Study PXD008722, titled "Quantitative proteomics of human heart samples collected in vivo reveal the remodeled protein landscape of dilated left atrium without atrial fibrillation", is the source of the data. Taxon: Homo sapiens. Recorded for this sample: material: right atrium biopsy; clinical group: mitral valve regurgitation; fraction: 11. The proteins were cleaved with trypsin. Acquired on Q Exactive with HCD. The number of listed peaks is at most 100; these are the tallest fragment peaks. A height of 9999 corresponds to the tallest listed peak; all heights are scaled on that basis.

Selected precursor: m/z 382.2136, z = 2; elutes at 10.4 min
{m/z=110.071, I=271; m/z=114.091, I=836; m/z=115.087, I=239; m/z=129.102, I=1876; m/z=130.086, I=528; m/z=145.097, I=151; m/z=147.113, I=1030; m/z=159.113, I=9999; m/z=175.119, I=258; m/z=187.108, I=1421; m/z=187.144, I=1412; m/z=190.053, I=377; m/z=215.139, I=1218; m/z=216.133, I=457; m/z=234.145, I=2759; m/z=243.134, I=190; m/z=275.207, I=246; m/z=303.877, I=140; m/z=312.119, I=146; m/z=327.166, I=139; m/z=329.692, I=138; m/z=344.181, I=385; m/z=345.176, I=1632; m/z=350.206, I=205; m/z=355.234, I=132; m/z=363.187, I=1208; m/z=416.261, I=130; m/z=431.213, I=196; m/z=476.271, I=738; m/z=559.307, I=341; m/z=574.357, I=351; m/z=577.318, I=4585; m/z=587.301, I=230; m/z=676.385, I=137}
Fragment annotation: 147.113 -> y1, 234.145 -> y2, 363.187 -> y3, 476.271 -> y4, 577.318 -> y5, 676.385 -> y6, 187.108 -> b2, 129.102 -> y1-H2O, 130.086 -> y1-NH3, 216.133 -> y2-H2O, 345.176 -> y3-H2O, 559.307 -> y5-H2O, 329.692 -> y6-H2O++, 159.113 -> a2, 187.144 -> internal-TL-CO, 215.139 -> internal-TL, 243.134 -> internal-LE, 344.181 -> internal-TLE, 431.213 -> internal-TLES
Ranking: {"SVTLESK": "confident, 99%"}
PTMs: none
Theoretical neutral mass: 762.4123 Da
Error: +0.4 ppm
Backbone bonds with an ion: 6 of 6
Observed mass: 762.413 Da